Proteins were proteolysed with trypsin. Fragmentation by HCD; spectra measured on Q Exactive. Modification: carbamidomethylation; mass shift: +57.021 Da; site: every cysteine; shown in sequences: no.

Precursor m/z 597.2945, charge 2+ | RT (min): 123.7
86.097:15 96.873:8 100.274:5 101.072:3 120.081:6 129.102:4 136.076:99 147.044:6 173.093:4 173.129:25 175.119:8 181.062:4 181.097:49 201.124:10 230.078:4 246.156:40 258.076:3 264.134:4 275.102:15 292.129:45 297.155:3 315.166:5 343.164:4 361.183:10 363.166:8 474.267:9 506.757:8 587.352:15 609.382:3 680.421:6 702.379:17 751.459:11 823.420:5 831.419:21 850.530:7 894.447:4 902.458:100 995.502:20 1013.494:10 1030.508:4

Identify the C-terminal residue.
Arginine, written R.

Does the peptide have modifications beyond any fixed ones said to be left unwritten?
No, nothing to report.

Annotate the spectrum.
y8 902.458 | imm. Y 136.076 | b2 292.129 | y2 246.156 | y7 831.419 | y6 702.379 | imm. L/I 86.097 | b2-NH3 275.102 | y5 587.352 | y3 361.183 | y9-NH3 1013.494 | y4 474.267 | y9-H2O++ 506.757 | b3 363.166 | y1 175.119 | y9 1030.508 | a2 264.134 | imm. Q 101.072

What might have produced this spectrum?
YQAEDLIDAR
Confidence: 99%

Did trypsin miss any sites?
Missed cleavages: none.